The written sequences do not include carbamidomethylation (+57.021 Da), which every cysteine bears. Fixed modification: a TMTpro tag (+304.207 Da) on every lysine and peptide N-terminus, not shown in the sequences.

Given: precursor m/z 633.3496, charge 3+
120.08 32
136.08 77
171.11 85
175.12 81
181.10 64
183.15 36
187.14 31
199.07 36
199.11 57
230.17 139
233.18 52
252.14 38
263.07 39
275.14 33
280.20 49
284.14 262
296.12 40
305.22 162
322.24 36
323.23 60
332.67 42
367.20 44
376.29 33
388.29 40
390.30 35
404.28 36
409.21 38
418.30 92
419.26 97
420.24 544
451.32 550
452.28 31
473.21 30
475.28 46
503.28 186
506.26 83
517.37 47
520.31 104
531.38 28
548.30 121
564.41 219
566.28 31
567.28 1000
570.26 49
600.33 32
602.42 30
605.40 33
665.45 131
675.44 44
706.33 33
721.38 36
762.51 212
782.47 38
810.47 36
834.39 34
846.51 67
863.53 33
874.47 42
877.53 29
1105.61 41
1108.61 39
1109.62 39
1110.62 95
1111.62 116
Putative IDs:
- DM[Oxidation]PPLM[Oxidation]DPTLK [0.99]
Molecular formula: C71[13C]14H142N14[15N]4O25S2
Precursor error: +4.4 ppm
Explained intensity: 57%
Bonds covered: 8 of 10
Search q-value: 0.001
Protein match: glutathione transferase (Gstt3, A0A8I6GKZ0)
Position in protein: 276-286
Species: Rattus norvegicus
Precursor neutral mass: 1897.027 Da
Peak assignments: 567.28 (b2) | 451.32 (y1) | 420.24 (b1) | 564.41 (y2) | 762.51 (y4) | 503.28 (b2-CH4SO) | 305.22 (tag ion) | 665.45 (y3) | 171.11 (internal PT-CO) | 181.10 (internal PT-H2O) | 199.11 (internal PT) | 570.26 (internal PPLM[Oxidation]D) | 874.47 (b5) | 263.07 (internal M[Oxidation]D) | 810.47 (b5-CH4SO) | 600.33 (b3-CH4SO) | 473.21 (internal PLM[Oxidation]D) | 877.53 (y5)

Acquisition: The analysed material came from Rattus norvegicus. Recorded for this sample: material: whole brain. Enzyme used for proteolysis: trypsin. Setup: Orbitrap Fusion, HCD.